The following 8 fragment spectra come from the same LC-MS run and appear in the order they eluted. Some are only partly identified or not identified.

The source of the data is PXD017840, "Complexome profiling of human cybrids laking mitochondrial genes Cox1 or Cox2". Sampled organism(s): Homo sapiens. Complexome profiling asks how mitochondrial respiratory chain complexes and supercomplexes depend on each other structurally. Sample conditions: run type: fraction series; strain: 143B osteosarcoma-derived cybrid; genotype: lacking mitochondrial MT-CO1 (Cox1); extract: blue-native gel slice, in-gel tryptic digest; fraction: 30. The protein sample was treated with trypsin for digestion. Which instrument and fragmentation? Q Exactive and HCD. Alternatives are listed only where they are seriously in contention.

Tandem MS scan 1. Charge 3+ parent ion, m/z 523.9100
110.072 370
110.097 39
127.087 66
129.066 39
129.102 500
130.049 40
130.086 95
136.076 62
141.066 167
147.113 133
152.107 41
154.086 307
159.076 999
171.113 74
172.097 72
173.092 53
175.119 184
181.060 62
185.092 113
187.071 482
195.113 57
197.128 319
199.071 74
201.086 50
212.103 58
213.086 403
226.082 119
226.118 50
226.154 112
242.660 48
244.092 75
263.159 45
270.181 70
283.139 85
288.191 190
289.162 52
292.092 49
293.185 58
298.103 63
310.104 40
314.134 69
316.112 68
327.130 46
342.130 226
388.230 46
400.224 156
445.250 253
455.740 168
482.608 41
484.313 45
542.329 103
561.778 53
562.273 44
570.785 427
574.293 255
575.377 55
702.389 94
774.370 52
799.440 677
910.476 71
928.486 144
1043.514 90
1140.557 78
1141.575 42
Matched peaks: 175.12 y(1) +R | 289.16 y(2) +N | 388.23 y(3) +V | 445.25 y(4) +G | 574.29 y(5) +E | 702.39 y(6) +K | 799.44 y(7) +P | 400.22 y(7)++ | 928.49 y(8) +E | 1043.51 y(9) +D | 1140.56 y(10) +P | 570.79 y(10)++ | 187.07 b(2) +DA | 316.11 b(3) +E | 910.48 y(8)-H2O | 455.74 y(8)-H2O++ | 561.78 y(10)-H2O++ | 562.27 y(10)-NH3++ | 298.10 b(3)-H2O | 159.08 a(2) | 173.09 internal-AE-CO | 185.09 internal-PD-CO | 201.09 internal-AE | 212.10 internal-NP | 213.09 internal-PD | 226.08 internal-EN-H2O | 226.15 internal-PK | 244.09 internal-EN | 327.13 internal-NPD | 342.13 internal-PDE
Candidates: {"DAENPDEPKEGVNR": "high, 99%"}
Formula: C63H100N20O27; Calculated mass: 1568.7067 Da

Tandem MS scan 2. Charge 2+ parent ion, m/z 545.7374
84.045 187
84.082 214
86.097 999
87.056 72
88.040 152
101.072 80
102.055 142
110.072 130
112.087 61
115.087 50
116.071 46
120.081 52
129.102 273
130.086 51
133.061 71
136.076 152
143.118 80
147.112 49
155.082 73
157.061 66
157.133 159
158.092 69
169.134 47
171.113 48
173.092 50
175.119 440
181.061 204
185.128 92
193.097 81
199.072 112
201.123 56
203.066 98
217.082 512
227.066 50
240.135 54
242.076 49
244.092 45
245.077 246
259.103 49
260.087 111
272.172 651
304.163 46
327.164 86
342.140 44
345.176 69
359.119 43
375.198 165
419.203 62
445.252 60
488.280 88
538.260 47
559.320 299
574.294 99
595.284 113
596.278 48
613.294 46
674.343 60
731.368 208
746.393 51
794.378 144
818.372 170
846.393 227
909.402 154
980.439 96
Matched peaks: 175.12 y(1) +R | 304.16 y(2) +E | 375.20 y(3) +A | 488.28 y(4) +L | 559.32 y(5) +A | 674.34 y(6) +D | 731.37 y(7) +G | 846.39 y(8) +D | 245.08 b(2) +DE | 158.09 y(1)-NH3 | 227.07 b(2)-H2O | 88.04 a(1) | 217.08 a(2) | 157.13 internal-AL-CO | 185.13 internal-AL | 244.09 internal-GDA | 359.12 internal-DGDA | 84.05 Imm-E-H2O | 86.10 Imm-L/I | 102.06 Imm-E | 112.09 Imm-R-NH3
Candidates: {"DEDGDALAER": "high, 99%"}
Formula: C42H67N13O21; Calculated mass: 1089.4574 Da

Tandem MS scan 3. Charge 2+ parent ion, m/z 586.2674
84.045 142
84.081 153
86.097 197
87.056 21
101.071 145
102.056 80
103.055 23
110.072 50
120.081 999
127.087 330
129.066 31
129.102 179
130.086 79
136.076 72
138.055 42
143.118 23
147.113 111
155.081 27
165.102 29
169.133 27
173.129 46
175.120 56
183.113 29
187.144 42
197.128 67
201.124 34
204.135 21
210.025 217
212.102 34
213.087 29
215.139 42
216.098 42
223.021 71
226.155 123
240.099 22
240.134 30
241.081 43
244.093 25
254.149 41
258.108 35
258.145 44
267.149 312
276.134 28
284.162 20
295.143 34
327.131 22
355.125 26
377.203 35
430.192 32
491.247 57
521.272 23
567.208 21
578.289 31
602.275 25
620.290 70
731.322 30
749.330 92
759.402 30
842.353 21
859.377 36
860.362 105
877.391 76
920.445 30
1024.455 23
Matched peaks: 147.11 y(1) +K | 377.20 y(3) +TE | 491.25 y(4) +N | 620.29 y(5) +E | 749.33 y(6) +E | 877.39 y(7) +Q | 1024.46 y(8) +F | 295.14 b(2) +FF | 129.10 y(1)-H2O | 130.09 y(1)-NH3 | 258.15 y(2)-H2O | 602.28 y(5)-H2O | 731.32 y(6)-H2O | 859.38 y(7)-H2O | 860.36 y(7)-NH3 | 430.19 y(7)-H2O++ | 267.15 a(2) | 216.10 internal-NT | 240.10 internal-QE-H2O | 244.09 internal-EN | 258.11 internal-QE | 276.13 internal-FQ | 84.05 Imm-E-H2O | 84.08 Imm-K-NH3 | 87.06 Imm-N | 101.07 Imm-Q | 102.06 Imm-E | 120.08 Imm-F
Candidates: {"FFQEENTEK": "high, 99%"}
Formula: C52H74N12O19; Calculated mass: 1170.5193 Da

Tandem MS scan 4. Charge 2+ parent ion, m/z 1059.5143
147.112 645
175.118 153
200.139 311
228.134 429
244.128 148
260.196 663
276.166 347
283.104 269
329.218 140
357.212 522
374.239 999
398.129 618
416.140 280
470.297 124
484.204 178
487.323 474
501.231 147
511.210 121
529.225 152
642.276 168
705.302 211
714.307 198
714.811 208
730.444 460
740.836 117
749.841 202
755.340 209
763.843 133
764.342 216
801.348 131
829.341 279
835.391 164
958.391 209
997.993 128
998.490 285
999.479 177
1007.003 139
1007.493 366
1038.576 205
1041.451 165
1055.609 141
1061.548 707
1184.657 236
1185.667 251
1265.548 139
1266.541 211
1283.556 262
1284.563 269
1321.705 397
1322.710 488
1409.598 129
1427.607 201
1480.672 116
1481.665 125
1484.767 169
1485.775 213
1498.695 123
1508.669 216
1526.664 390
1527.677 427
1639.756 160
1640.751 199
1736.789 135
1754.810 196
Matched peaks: no assignments
Candidates: unknown

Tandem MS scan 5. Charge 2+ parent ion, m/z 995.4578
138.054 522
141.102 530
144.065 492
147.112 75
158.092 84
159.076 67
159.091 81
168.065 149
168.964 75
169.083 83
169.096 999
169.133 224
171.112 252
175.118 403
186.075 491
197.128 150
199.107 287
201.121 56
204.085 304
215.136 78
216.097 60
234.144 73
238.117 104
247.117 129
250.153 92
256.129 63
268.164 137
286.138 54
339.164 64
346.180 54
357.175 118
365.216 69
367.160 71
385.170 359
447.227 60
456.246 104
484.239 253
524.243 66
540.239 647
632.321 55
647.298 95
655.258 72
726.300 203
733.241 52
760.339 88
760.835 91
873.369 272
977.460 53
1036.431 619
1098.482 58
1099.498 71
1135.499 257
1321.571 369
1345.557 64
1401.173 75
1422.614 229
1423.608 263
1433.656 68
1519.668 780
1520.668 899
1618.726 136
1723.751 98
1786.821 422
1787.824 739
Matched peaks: no assignments
Candidates: no peptide assigned

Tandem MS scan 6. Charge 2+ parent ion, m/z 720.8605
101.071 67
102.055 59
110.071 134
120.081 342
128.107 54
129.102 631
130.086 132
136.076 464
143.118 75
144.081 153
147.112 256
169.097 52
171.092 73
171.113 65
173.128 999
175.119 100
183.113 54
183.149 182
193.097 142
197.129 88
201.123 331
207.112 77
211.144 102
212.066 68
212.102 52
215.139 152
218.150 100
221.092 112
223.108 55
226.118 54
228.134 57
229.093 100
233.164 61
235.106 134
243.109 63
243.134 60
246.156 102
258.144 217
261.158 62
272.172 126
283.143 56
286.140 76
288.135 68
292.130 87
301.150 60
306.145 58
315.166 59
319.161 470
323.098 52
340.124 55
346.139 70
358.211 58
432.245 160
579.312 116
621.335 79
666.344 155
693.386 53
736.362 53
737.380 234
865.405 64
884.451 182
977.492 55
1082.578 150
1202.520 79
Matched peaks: no assignments
Candidates: no confident match

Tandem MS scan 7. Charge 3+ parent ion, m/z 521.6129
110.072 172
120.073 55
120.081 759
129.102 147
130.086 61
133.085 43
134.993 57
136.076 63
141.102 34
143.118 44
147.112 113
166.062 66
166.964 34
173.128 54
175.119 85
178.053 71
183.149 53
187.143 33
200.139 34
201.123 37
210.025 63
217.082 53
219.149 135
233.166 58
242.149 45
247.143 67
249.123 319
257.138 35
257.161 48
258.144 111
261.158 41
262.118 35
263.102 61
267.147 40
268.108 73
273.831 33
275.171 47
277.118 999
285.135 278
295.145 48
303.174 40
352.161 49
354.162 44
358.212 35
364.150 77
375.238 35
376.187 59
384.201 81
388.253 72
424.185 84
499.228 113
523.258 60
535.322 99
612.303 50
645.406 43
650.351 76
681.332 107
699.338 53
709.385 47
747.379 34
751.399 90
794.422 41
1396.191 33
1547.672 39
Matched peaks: 147.11 y(1) +K | 275.17 y(2) +Q | 388.25 y(3) +I | 535.32 y(4) +F | 650.35 y(5) +D | 751.40 y(6) +T | 285.14 b(2) +FH | 384.20 b(3) +V | 499.23 b(4) +D | 612.30 b(5) +I | 699.34 b(6) +S | 129.10 y(1)-H2O | 130.09 y(1)-NH3 | 257.16 y(2)-H2O | 258.14 y(2)-NH3 | 681.33 b(6)-H2O | 794.42 b(7)-H2O | 257.14 a(2) | 352.16 internal-HVD | 364.15 internal-TDF | 376.19 internal-DFI | 110.07 Imm-H | 120.08 Imm-F
Candidates: {"FHVDISLTDFIQK": "high, 99%"}
Formula: C73H111N17O21; Calculated mass: 1561.8140 Da

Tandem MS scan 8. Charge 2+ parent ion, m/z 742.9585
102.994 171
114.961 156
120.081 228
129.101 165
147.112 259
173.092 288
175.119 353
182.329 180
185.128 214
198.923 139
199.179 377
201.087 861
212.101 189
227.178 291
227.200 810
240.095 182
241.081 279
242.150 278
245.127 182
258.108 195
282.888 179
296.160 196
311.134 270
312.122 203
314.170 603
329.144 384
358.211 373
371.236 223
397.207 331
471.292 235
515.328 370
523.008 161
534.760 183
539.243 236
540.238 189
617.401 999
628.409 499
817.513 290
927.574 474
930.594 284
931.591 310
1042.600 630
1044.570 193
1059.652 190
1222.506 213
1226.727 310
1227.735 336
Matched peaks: 147.11 y(1) +K | 617.40 y(5) | 817.51 y(7) +SI | 930.59 y(8) +I | 201.09 b(2) +EA | 314.17 b(3) +L | 129.10 y(1)-H2O | 296.16 b(3)-H2O | 173.09 a(2) | 358.21 internal-IPF | 471.29 internal-IPFL | 120.08 Imm-F | 931.59 y(8) iso1
Candidates: {"EALLQISIPFLLK": "fairly high, 85%", "other": "very low, 15%"}
Formula: C72H121N15O18; Calculated mass: 1483.9014 Da
Further peaks fit a co-eluting peptide: QEAIDWLLGLAVR/2 at m/z 742.42, with 175.12 y(1) | 258.11 b(2) | 329.14 b(3) | 515.33 y(5) | 628.41 y(6) | 927.57 y(8) | 1042.60 y(9) | 1226.73 y(11)